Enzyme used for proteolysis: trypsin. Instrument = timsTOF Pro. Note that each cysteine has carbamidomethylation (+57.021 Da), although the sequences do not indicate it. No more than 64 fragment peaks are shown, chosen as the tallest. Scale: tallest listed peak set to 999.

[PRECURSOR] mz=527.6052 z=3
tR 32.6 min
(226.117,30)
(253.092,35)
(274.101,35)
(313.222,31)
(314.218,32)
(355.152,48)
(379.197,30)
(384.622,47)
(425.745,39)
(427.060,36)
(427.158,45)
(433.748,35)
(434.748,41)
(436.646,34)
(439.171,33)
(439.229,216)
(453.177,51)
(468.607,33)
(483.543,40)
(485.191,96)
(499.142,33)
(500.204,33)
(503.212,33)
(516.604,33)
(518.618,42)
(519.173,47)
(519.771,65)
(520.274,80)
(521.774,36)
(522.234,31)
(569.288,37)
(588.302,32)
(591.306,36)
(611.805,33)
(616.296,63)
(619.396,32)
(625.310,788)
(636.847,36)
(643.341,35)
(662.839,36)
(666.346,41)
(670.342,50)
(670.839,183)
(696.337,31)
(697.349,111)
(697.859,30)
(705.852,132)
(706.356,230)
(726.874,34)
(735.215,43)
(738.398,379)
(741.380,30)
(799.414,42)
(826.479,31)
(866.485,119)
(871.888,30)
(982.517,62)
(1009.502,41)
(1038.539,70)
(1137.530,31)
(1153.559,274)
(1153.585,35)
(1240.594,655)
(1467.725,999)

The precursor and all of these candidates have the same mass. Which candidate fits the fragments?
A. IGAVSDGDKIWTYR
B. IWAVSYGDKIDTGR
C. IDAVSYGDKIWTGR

Answer: A

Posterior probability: 0.99
Peak annotations:
y3	439.229
y4	625.310
y5	738.398
y6	866.485
y6++	433.748
y8	1038.539
y8++	519.771
y9	1153.559
y10	1240.594
y11++	670.342
y12++	705.852
y13	1467.725
y10-H2O++	611.805
y12-NH3++	697.349
y8++ isotope	520.274